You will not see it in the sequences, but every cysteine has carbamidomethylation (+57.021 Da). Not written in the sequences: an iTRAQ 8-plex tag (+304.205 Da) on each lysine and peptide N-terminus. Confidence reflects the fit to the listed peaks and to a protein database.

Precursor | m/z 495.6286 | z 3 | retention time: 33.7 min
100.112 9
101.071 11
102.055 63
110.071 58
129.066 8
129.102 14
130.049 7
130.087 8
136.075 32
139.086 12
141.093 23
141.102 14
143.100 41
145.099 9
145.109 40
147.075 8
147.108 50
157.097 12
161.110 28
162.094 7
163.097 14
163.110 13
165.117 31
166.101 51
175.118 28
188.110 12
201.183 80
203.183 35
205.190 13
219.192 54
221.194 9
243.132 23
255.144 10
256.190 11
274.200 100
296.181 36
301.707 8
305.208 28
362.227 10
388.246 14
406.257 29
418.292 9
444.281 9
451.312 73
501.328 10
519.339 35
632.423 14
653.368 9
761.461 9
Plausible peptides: {"TILEASDK": "90%"}
Mods: only the fixed ones | Elemental formula: C51[13C]14H113N15[15N]2O21 | Calculated mass: 1483.8707 Da | Matched intensity: 22% | Bonds covered: 6 of 7 | Source protein: FK506-binding protein 59 (Fkbp59, Q9VL78) | Organism: Drosophila melanogaster | Order not fixed by the main ion series: S6-D7
Fragment ions:
102.06 → imm(E)
305.21 → tag ion
406.26 → b1
451.31 → y1
501.33 → b2-18
519.34 → b2
632.42 → b3
653.37 → y3
761.46 → b4

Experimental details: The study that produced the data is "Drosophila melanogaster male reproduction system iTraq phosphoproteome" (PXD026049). Sample origin: Drosophila melanogaster. Conditions of this sample: material: male reproductive system (testis, accessory gland, ejaculatory duct, ejaculatory bulb); extract: TiO2 phosphopeptide enrichment; mixed conditions: Wolbachia wMel-infected and uninfected males, 3 replicates each. Proteolysis: trypsin. Mass spectrometer Q Exactive HF, fragmentation HCD.